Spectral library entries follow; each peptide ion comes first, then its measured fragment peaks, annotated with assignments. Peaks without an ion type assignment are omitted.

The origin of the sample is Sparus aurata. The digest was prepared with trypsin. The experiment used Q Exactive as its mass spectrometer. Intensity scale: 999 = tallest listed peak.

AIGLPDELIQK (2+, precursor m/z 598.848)
86.097 (rel. 706) Imm-L/I
101.071 (rel. 35) Imm-Q
129.102 (rel. 85) y1-H2O
147.113 (rel. 52) y1
157.133 (rel. 841) a2
185.092 (rel. 32) int. PD-CO
185.128 (rel. 474) b2
213.087 (rel. 80) int. PD
242.149 (rel. 999) b3
257.160 (rel. 59) y2-H2O
258.145 (rel. 145) y2-NH3
275.171 (rel. 109) y2
327.239 (rel. 188) a4
342.129 (rel. 256) int. PDE
355.235 (rel. 54) b4
358.159 (rel. 38) int. DEL
388.255 (rel. 108) y3
421.734 (rel. 114) y7++
455.213 (rel. 401) int. LPDE
501.338 (rel. 58) y4
568.294 (rel. 127) int. PDELI
630.379 (rel. 93) y5
696.351 (rel. 60) b7
745.407 (rel. 50) y6
842.459 (rel. 614) y7
1012.561 (rel. 88) y9
ID confidence: confident, 99%

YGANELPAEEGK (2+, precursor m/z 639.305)
129.102 (rel. 197) y1-H2O
136.076 (rel. 612) Imm-Y
147.113 (rel. 232) y1
221.092 (rel. 450) b2
292.129 (rel. 147) b3
298.139 (rel. 108) int. PAE
333.176 (rel. 143) y3
427.182 (rel. 207) int. PAEE
462.218 (rel. 203) y4
630.310 (rel. 999) y6
743.388 (rel. 191) y7
854.417 (rel. 132) y8-H2O
ID confidence: confident, 99%